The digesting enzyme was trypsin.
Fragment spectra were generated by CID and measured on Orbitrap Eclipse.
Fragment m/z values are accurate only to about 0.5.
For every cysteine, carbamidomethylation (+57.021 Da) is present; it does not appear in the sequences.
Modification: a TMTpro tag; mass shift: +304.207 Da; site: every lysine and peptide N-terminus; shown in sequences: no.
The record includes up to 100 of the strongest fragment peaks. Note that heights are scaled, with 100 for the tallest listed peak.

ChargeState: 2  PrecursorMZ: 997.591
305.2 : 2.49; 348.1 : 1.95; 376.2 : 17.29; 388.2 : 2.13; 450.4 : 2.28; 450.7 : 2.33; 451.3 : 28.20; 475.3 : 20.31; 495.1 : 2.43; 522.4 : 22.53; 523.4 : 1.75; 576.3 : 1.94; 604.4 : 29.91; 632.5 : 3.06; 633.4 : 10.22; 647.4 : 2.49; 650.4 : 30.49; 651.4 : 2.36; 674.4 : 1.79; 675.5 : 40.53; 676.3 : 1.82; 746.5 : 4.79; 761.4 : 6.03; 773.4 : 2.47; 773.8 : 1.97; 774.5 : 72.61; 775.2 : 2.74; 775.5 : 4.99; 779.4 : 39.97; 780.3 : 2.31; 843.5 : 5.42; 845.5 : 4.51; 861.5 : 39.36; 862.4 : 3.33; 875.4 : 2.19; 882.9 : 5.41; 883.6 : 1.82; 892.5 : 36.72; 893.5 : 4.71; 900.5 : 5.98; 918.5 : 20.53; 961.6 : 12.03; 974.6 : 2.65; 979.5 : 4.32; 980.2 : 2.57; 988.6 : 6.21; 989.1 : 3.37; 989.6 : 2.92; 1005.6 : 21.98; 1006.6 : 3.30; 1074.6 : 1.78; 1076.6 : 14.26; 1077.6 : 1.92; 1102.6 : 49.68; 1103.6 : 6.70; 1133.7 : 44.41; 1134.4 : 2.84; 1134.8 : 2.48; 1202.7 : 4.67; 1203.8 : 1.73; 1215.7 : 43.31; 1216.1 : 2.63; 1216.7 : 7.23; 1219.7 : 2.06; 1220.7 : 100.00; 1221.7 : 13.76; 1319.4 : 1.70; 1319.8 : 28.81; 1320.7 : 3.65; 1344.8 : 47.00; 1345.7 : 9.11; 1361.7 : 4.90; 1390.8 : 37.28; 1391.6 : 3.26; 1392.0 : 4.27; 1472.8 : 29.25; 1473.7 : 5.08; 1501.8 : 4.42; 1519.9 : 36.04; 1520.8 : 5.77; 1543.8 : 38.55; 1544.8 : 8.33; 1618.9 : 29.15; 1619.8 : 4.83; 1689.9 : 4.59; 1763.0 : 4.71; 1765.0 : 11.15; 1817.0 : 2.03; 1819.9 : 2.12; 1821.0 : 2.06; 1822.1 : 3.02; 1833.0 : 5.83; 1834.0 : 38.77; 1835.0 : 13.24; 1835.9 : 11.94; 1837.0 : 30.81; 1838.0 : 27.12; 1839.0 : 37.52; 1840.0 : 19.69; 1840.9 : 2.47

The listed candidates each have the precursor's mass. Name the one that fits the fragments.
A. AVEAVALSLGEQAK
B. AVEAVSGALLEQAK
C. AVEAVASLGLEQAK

Best fit: B
Matches (b and y ions) = 19 for A, 26 for B and 21 for C.

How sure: 0.99
What each peak is: 376.2 = b1; 451.3 = y1; 475.3 = b2; 522.4 = y2; 523.4 = y2 iso1; 576.3 = a3; 604.4 = b3; 632.5 = y3-H2O; 633.4 = y3-NH3; 647.4 = a4; 650.4 = y3; 651.4 = y3 iso1; 675.5 = b4; 676.3 = b4 iso1; 746.5 = a5; 761.4 = y4-H2O; 774.5 = b5; 779.4 = y4; 780.3 = y4 iso1; 843.5 = b6-H2O; 861.5 = b6; 862.4 = b6 iso1; 875.4 = y5-NH3; 892.5 = y5; 893.5 = y5 iso1; 900.5 = b7-H2O; 918.5 = b7; 961.6 = a8; 1005.6 = y6; 1006.6 = y6 iso1; 1076.6 = y7; 1077.6 = y7 iso1; 1102.6 = b9; 1103.6 = b9 iso1; 1133.7 = y8; 1202.7 = y9-H2O; 1215.7 = b10; 1220.7 = y9; 1221.7 = y9 iso1; 1319.8 = y10; 1320.7 = y10 iso1; 1344.8 = b11; 1345.7 = b11 iso1; 1390.8 = y11; 1472.8 = b12; 1473.7 = b12 iso1; 1501.8 = y12-H2O; 1519.9 = y12; 1520.8 = y12 iso1; 1543.8 = b13; 1544.8 = b13 iso1; 1618.9 = y13; 1619.8 = y13 iso1